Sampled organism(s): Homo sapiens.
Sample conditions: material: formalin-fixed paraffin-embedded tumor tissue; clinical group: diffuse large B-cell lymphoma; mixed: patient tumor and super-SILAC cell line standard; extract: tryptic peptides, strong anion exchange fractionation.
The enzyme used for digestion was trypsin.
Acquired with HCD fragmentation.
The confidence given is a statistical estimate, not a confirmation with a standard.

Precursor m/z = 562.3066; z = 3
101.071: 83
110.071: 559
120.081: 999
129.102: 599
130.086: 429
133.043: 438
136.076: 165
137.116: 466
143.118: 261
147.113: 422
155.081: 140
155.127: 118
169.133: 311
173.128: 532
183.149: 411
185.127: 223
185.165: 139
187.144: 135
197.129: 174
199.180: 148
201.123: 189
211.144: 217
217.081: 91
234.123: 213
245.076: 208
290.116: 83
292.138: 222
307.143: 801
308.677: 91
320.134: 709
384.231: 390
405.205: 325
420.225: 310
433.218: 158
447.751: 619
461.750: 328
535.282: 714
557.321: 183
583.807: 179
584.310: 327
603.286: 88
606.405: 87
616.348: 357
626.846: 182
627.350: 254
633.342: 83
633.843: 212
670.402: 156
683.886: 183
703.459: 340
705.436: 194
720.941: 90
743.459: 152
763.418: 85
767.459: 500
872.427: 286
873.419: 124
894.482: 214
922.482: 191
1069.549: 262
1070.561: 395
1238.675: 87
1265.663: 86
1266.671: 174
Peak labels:
- 147.113: y1 +K
- 307.143: y2 +C[Carbamidomethyl]
- 420.225: y3 +L
- 616.348: y5 +PV
- 308.677: y5++
- 763.418: y6 +F
- 626.846: y10++
- 320.134: b3 +[Gln->pyro-Glu]-QAH
- 433.218: b4 +L
- 405.205: b7++ +YRG
- 922.482: b8 +I
- 461.750: b8++
- 1069.549: b9 +F
- 535.282: b9++
- 583.807: b10++ +P
- 633.342: b11++ +V
- 129.102: y1-H2O
- 130.086: y1-NH3
- 290.116: y2-NH3
- 155.081: a2
- 292.138: a3
- 169.133: internal PV-CO
- 197.129: internal PV
- 101.071: Q immonium
- 110.071: H immonium
- 120.081: F immonium
- 133.043: C(cam) immonium
- 136.076: Y immonium
- 627.350: y10++ isotope
Putative peptide: [Gln->pyro-Glu]-QAHLYRGIFPVLC[Carbamidomethyl]K (99%)
Modifications: cyclisation to pyroglutamate on the N-terminus and carbamidomethylation on C13; Error: +3.6 ppm; Matched intensity: 54%; Bond coverage: 9 of 13; Protein match: Pyruvate kinase PKM (PKM, P14618); Species: Homo sapiens; Residues whose order the peaks leave open: Q1-H3, Y5-G7